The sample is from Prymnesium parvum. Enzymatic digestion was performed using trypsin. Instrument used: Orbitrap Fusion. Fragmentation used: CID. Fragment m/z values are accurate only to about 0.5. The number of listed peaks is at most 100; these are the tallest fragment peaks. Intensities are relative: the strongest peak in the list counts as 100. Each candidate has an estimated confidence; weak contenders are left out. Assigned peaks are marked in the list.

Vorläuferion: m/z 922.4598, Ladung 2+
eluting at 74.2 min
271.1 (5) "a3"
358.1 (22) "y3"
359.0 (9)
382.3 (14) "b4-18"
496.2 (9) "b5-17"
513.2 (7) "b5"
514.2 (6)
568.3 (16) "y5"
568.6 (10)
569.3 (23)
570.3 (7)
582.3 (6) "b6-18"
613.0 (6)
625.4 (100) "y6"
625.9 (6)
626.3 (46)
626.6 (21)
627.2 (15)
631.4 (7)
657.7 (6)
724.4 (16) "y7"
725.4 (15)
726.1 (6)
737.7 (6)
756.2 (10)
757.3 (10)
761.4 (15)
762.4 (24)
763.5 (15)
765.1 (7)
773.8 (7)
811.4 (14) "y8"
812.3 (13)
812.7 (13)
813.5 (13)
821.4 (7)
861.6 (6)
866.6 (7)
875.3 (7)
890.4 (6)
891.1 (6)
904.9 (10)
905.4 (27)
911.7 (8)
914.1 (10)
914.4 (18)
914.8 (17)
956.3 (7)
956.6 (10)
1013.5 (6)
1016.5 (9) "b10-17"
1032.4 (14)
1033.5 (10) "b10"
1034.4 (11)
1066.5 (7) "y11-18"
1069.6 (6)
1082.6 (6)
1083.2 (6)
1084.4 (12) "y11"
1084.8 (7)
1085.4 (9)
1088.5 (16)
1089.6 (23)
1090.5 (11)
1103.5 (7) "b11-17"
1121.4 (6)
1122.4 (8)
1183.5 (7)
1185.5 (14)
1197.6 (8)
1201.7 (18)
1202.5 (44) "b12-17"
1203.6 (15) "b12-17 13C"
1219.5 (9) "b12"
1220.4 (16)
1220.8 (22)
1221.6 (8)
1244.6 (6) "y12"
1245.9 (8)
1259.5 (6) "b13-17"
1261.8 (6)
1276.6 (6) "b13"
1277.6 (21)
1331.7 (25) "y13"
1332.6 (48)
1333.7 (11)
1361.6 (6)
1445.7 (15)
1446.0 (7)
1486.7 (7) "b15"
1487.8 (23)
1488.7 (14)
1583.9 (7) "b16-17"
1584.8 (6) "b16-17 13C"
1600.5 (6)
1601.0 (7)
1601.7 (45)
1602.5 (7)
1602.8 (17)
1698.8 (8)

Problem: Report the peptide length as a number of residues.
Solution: 18 amino acid residues.

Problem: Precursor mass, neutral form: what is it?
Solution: From (m/z − 1.00728) × 2 we get 1842.905 Da.

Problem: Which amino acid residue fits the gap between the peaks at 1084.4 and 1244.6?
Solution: The match is cysteine (C) with carbamidomethylation: gap 160.2, residue mass 160.0.

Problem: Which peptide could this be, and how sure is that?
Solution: ANITLSC[Carbamidomethyl]EGSSVGPLNPK [very high]